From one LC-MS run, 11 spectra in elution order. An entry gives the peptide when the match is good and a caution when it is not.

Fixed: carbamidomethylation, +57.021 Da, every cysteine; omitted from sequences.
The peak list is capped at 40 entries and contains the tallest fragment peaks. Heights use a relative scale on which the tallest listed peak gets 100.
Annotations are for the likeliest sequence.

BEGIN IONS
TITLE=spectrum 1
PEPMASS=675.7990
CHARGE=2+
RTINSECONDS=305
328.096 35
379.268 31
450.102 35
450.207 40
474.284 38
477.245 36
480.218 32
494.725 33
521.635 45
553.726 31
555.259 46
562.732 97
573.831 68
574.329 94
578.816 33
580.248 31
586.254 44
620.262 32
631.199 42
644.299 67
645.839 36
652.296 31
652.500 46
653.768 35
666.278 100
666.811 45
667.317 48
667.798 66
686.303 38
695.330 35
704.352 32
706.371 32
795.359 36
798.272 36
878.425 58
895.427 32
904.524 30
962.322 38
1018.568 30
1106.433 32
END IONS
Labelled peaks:
- 666.278: y7
- 878.425: y9 +IV
- 586.254: b5
- 555.259: y11-NH3²⁺
- 667.317: b6-H2O
- 666.811: parent-H2O²⁺
Leading candidate: HSTM(+15.99)IVGCTGSGK
Confidence: 90%

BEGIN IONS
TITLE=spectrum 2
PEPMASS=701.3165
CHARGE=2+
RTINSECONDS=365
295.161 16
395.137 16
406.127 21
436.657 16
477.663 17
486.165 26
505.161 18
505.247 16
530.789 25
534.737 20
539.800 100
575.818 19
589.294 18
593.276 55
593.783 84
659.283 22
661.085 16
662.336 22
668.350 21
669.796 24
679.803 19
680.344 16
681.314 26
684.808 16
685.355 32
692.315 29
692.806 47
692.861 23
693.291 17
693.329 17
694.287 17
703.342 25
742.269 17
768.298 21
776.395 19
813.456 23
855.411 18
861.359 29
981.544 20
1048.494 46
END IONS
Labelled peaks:
- 1048.494: y9
- 692.315: parent-H2O²⁺
- 692.806: parent-NH3²⁺
Leading candidate: TDHCLNEANVTK
Confidence: 60%
Also possible: something else (confidence 40%)

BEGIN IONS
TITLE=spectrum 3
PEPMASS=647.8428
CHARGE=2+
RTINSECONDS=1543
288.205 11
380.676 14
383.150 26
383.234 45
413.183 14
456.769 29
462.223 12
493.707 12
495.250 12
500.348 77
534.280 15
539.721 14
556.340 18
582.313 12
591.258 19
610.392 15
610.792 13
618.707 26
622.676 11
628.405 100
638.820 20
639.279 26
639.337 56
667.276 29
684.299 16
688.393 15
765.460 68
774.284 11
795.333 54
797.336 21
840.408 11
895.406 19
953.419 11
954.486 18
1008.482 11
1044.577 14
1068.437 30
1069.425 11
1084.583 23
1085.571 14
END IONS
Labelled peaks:
- 500.348: y4
- 628.405: y5 +Q
- 765.460: y6 +H
- 383.234: y6²⁺
- 456.769: y7²⁺ +F
- 1084.583: y9 +GD
- 383.150: b4
- 667.276: b6 +FH
- 795.333: b7 +Q
- 534.280: y9-NH3²⁺
- 639.279: a6
Leading candidate: (-17.03)-QVGDFHQVIIR
Confidence: 99%

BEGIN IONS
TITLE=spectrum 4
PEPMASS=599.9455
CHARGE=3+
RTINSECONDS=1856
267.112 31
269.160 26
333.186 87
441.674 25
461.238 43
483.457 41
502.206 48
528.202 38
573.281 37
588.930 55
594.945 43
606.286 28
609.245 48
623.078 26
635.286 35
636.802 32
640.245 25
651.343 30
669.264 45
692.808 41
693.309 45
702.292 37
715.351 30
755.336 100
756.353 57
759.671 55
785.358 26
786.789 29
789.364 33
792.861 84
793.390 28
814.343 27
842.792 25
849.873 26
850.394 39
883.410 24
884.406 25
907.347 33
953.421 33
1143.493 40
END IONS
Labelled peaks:
- 333.186: y2 +WK
- 883.410: y6
- 692.808: y10²⁺
- 792.861: y12²⁺ +SL
- 693.309: y10²⁺+i
- 884.406: y6+i
Leading candidate: VNSLDKEEQYMQWK
Confidence: 90%

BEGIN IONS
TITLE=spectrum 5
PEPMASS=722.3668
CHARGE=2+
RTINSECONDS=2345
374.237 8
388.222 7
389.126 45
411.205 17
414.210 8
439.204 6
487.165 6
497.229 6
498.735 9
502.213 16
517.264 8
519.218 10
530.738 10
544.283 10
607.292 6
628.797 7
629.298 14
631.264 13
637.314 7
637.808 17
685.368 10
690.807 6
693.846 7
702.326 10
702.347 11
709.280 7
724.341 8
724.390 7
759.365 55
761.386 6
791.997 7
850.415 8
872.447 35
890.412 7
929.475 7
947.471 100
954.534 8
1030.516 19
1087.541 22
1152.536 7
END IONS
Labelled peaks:
- 388.222: y3 +VNR
- 517.264: y4 +E
- 702.347: y6 +NA
- 759.365: y7 +G
- 872.447: y8 +L
- 1030.516: y10 +SA
- 1087.541: y11 +G
- 544.283: y11²⁺
- 637.314: y12²⁺ +W
- 693.846: y13²⁺ +L
- 414.210: b4
- 685.368: b7 +SAL
- 628.797: y12-NH3²⁺
- 724.390: b8-H2O
Leading candidate: GLWGSALGNAEVNR
Confidence: 99%

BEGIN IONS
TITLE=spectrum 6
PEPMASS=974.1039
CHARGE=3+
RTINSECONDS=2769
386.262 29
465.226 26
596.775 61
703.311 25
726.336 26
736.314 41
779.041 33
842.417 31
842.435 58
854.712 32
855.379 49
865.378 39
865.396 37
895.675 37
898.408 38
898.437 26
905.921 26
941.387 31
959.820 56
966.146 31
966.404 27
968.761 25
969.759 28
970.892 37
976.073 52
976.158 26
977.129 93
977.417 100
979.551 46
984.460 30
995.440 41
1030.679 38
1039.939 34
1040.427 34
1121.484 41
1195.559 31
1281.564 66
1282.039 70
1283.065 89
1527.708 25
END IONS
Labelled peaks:
- 596.775: y9²⁺
- 1039.939: y16²⁺
- 1281.564: y20²⁺
- 854.712: y20³⁺
- 842.435: b7
- 726.336: b12²⁺
Leading candidate: TEKPCLLSEYTENYPCYHSYLPR
Confidence: 60%
Also possible: something else (confidence 40%)

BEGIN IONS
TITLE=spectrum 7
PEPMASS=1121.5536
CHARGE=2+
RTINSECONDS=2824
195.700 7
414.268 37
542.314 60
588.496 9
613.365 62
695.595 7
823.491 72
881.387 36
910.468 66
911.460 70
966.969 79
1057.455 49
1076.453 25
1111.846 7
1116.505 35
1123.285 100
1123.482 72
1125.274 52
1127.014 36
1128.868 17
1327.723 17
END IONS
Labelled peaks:
- 414.268: y4
- 613.365: y6 +AQ
- 823.491: y8 +PL
- 1327.723: y12
- 910.468: y16²⁺
- 1057.455: b8-H2O
Leading candidate: FFQYDTLCESKPLAQGPLK
Confidence: 90%

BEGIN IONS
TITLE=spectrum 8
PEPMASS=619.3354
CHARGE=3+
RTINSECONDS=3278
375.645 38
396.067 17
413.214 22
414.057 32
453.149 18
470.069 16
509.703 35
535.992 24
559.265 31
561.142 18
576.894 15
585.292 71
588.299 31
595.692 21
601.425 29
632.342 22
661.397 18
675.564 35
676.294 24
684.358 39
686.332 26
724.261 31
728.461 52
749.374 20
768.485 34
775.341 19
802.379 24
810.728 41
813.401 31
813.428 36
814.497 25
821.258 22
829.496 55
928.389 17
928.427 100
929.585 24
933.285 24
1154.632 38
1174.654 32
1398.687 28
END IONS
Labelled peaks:
- 728.461: y6
- 585.292: b5
- 684.358: b6 +V
- 813.401: b7 +E
- 928.427: b8 +D
- 1154.632: y10-H2O
- 813.428: y14-NH3²⁺
Leading candidate: GREEIVEDVTQNILLK
Confidence: 90%

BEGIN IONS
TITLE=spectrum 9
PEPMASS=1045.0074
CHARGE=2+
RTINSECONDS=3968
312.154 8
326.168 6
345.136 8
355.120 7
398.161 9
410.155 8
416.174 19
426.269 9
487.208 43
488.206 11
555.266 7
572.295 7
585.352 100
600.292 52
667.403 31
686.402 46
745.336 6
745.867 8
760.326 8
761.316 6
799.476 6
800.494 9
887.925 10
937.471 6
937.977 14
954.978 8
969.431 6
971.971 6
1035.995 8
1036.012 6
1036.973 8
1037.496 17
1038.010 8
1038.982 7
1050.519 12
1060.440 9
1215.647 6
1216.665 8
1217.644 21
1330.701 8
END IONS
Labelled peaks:
- 585.352: y5
- 686.402: y6 +T
- 799.476: y7 +L
- 1215.647: y10 +WTE
- 345.136: b3 +SEQ
- 416.174: b4 +A
- 487.208: b5 +A
- 600.292: b6 +L
- 760.326: b7 +C
- 1060.440: b9 +NW
- 398.161: b4-H2O
- 572.295: a6
- 1036.012: parent-H2O²⁺
- 326.168: int PEV
Leading candidate: SEQAALCNWTELTPEVLK
Confidence: 99%

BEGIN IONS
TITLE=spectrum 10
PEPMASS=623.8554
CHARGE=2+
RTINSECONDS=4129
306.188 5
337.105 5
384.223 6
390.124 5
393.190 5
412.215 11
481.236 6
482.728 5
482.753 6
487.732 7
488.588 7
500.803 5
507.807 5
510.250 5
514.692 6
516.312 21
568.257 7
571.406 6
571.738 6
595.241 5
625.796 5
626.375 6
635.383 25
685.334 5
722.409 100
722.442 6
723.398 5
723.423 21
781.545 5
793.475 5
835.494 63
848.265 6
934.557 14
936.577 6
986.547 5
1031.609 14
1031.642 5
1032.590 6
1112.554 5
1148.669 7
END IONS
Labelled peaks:
- 635.383: y5
- 722.409: y6 +S
- 835.494: y7 +L
- 934.557: y8 +V
- 1031.609: y9 +P
- 516.312: y9²⁺
- 412.215: b5
- 507.807: y9-NH3²⁺
Leading candidate: SGAPVLSLLSFR
Confidence: 90%

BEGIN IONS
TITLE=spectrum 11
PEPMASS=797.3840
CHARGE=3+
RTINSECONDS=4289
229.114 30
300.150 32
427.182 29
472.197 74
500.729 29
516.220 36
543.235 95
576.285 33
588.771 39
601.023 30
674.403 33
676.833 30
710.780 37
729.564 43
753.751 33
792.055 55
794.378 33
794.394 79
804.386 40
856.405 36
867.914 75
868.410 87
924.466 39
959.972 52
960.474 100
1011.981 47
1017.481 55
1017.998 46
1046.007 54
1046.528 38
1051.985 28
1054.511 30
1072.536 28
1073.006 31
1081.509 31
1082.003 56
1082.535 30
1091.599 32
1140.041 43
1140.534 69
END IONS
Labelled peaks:
- 794.394: y14²⁺
- 867.914: y15²⁺ +F
- 924.466: y16²⁺ +L
- 959.972: y17²⁺ +A
- 1017.481: y18²⁺ +D
- 1046.007: y19²⁺ +G
- 1081.509: y20²⁺ +A
- 229.114: b2 +LD
- 300.150: b3 +A
- 472.197: b5 +GD
- 543.235: b6 +A
- 676.833: b13²⁺
- 1051.985: b20²⁺
- 804.386: y7-H2O
- 1072.536: y20-H2O²⁺
- 1073.006: y20-NH3²⁺
- 868.410: y15²⁺+i
- 960.474: y17²⁺+i
- 1082.003: y20²⁺+i
Leading candidate: LDAGDALFVEAIHTDTDNFGIR
Confidence: 90%

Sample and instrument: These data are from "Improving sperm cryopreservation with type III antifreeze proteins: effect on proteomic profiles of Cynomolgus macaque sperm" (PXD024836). The study asks how antifreeze protein III (AFP III) protects cynomolgus macaque sperm during cryopreservation. Sperm proteomes of three groups were compared: fresh sperm, sperm frozen-thawed without AFP III, and sperm frozen-thawed with 0.1 µg/ml AFP III. Recorded for this sample: organism: Macaca fascicularis; material: sperm. Digest: trypsin. The experiment used timsTOF Pro as its mass spectrometer.